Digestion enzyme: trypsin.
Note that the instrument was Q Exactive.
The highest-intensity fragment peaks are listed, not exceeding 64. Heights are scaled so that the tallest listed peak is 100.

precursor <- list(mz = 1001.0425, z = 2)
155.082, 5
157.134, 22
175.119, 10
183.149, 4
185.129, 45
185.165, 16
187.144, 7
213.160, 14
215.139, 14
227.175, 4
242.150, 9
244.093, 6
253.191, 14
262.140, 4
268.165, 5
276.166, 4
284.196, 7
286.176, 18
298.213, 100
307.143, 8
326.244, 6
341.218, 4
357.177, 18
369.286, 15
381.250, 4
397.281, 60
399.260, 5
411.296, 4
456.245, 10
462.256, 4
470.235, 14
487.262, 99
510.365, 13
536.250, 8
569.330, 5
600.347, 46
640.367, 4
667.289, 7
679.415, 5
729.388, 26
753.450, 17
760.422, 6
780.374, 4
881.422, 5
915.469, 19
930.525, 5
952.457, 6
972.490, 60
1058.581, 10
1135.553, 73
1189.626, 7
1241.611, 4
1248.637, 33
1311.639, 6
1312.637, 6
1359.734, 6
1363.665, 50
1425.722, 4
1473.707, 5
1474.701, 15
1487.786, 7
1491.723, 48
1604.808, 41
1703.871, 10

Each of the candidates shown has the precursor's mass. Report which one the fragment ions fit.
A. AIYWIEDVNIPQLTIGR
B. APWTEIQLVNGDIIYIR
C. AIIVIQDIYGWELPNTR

Choice C, AIIVIQDIYGWELPNTR.

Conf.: 0.99
Peak annotations: 175.119 y1, 276.166 y2, 487.262 y4, 600.347 y5, 729.388 y6, 915.469 y7, 972.490 y8, 1135.553 y9, 1248.637 y10, 1363.665 y11, 1491.723 y12, 1604.808 y13, 1703.871 y14, 185.129 b2, 298.213 b3, 397.281 b4, 510.365 b5, 753.450 b7, 470.235 y4-NH3, 1473.707 y12-H2O, 1474.701 y12-NH3, 157.134 a2, 369.286 a4, 185.165 internal-IV-CO, 213.160 internal-IV, 227.175 internal-II, 242.150 internal-IQ, 244.093 internal-QD, 326.244 internal-IIV, 341.218 internal-VIQ, 357.177 internal-IQD, 456.245 internal-VIQD